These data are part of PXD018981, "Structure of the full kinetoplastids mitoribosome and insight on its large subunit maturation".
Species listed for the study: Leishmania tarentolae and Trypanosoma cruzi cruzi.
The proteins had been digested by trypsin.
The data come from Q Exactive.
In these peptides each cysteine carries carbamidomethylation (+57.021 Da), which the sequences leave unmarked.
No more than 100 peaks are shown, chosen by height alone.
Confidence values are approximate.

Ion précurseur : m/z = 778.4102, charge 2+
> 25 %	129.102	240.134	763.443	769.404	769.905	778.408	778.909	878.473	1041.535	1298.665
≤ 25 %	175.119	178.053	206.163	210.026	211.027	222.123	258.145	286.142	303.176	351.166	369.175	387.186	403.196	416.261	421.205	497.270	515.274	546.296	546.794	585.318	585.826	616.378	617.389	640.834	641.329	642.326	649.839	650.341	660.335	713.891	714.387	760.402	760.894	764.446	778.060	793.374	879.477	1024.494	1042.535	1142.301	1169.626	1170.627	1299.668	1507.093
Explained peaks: 175.119 -> y1 +R, 303.176 -> y2 +Q, 416.261 -> y3 +L, 616.378 -> y5 +TV, 763.443 -> y6 +F, 878.473 -> y7 +D, 1041.535 -> y8 +Y, 1169.626 -> y9 +K, 585.318 -> y9^2, 1298.665 -> y10 +E, 649.839 -> y10^2, 713.891 -> y11^2 +K, 258.145 -> b2 +EK, 387.186 -> b3 +E, 793.374 -> b6 +KYD, 640.834 -> y10-H2O^2, 641.329 -> y10-NH3^2, 240.134 -> b2-H2O, 369.175 -> b3-H2O, 497.270 -> b4-H2O, 660.335 -> b5-H2O, 769.404 -> precursor-H2O^2, 778.408 -> precursor^2, 403.196 -> internal-EKY-H2O, 421.205 -> internal-EKY, 650.341 -> y10^2 iso1, 714.387 -> y11^2 iso1, 764.446 -> y6 iso1, 769.905 -> precursor-H2O^2 iso1, 778.909 -> precursor^2 iso1, 879.477 -> y7 iso1, 1042.535 -> y8 iso1, 1170.627 -> y9 iso1, 1299.668 -> y10 iso1
Putative peptide: EKEKYDFTVLQR
Assignment confidence: 99%
Also possible: none found
Elemental formula: C70H110N18O22; Theoretical neutral mass: 1554.8042 Da; Error: +1.1 ppm; Explained intensity: 81%; Bond coverage: 10 of 11; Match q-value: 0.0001; Measured neutral mass: 1554.806 Da